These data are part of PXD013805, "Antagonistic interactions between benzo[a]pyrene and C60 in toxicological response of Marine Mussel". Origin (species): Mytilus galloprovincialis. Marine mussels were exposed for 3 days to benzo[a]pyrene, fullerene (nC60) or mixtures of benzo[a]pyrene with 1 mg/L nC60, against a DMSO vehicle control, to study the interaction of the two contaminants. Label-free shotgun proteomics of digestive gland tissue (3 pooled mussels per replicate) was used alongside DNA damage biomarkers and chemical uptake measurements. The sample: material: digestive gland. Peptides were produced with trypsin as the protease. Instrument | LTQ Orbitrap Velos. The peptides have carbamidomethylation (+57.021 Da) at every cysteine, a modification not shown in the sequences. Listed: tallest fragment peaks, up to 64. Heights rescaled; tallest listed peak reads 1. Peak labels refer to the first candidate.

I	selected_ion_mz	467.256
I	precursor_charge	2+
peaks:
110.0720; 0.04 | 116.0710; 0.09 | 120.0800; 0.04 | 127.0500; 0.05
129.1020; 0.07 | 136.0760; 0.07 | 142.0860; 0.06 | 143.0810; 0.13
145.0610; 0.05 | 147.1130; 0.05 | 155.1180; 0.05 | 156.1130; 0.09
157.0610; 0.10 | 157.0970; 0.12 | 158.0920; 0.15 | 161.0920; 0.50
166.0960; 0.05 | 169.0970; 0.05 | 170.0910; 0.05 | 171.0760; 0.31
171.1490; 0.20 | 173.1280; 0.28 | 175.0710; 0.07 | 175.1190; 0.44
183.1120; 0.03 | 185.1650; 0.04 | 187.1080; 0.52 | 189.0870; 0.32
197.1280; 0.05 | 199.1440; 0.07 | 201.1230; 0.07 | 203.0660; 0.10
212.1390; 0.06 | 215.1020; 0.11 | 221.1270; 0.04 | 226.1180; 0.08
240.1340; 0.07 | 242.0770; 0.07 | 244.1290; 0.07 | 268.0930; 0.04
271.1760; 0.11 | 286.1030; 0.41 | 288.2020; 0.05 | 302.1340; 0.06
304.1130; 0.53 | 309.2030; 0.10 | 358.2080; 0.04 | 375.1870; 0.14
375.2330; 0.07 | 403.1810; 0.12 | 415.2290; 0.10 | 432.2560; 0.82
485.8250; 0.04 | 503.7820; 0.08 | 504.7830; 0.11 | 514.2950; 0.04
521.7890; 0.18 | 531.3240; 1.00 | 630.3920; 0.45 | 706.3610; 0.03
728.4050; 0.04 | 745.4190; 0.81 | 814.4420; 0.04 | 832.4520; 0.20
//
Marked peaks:
ion	m/z
y1 +R	175.1190
y2 +I	288.2020
y3 +S	375.2330
y4 +G	432.2560
y5 +V	531.3240
y6 +V	630.3920
y7 +D	745.4190
y8 +S	832.4520
b2 +TS	189.0870
b3 +D	304.1130
b4 +V	403.1810
y1-NH3	158.0920
y2-NH3	271.1760
y3-NH3	358.2080
y4-NH3	415.2290
y5-NH3	514.2950
y8-H2O	814.4420
b2-H2O	171.0760
b3-H2O	286.1030
a2	161.0920
a4	375.1870
GS-H2O internal	127.0500
VG-CO internal	129.1020
GS internal	145.0610
VG internal	157.0970
VV-CO internal	171.1490
SI-CO internal	173.1280
SD-CO internal	175.0710
SI-H2O internal	183.1120
DV-CO internal	187.1080
VV internal	199.1440
SI internal	201.1230
SD internal	203.0660
DV internal	215.1020
VGS-H2O internal	226.1180
VGS internal	244.1290
SDV internal	302.1340
Interpretation: TSDVVGSIR (confident)
Mods: none
Molecular formula: C38H68N12O15
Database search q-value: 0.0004
Source protein: Microtubule-associated protein 1 (MGAL_10B001951, A0A8B6FCP0)
Position in protein: 231-239
Measured neutral mass: 932.497 Da
Stretches of unproven order: none